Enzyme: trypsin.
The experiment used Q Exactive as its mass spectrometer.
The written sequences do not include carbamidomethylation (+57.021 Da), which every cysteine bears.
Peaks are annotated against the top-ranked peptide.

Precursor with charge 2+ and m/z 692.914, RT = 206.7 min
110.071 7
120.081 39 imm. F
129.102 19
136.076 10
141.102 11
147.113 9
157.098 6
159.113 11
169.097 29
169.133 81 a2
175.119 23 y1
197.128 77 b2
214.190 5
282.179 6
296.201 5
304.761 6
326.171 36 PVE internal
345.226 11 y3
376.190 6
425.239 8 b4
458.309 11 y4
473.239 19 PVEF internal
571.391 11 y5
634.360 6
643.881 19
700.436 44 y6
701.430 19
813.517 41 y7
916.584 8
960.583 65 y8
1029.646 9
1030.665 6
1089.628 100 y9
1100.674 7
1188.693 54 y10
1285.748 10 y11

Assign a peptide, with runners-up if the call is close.
VPVEFIELLGIR, 99%

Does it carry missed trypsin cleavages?
No, none.